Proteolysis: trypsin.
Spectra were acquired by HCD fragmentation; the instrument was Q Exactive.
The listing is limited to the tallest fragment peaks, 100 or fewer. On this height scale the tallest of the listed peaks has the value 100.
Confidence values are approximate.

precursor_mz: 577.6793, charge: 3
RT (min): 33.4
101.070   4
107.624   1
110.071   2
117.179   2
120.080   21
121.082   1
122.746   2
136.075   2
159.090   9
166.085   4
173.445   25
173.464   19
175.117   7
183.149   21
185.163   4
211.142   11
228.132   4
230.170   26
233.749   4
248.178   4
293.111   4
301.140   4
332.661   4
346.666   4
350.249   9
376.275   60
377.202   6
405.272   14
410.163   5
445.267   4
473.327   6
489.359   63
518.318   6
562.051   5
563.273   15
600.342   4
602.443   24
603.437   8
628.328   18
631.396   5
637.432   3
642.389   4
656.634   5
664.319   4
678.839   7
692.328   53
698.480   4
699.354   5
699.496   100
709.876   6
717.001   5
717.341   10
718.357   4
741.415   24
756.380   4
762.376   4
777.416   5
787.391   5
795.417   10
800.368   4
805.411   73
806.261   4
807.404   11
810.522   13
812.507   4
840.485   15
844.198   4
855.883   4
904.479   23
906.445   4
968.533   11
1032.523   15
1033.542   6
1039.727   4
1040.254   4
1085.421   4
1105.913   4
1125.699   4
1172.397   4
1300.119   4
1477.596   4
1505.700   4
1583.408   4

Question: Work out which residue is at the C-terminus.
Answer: K, lysine.

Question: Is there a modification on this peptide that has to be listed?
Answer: Yes, the following: a TMT 6/10/11-plex tag on the N-terminus, oxidation on M1 and a TMT 6/10/11-plex tag on K10.

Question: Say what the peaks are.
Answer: Imm-Q at 101.070, Imm-W at 159.090, cleaved tag at 230.170, y4^2 at 350.249, y1 at 376.275, b1 at 377.202, y2 at 489.359, y3 at 602.443, b3-CH4SO at 628.328, b3 at 692.328, y4 at 699.496, b4-CH4SO at 741.415, a4 at 777.416, b4 at 805.411, y5-NH3 at 810.522, b5-CH4SO at 840.485, b5 at 904.479, b6-CH4SO at 968.533

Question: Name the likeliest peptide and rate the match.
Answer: (tmt)-M(ox)WELVQPLLK(tmt) (very high, 99%)

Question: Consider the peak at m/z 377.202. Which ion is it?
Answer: m/z 377.202 corresponds to b1, i.e. the first residue (M), charge 1+.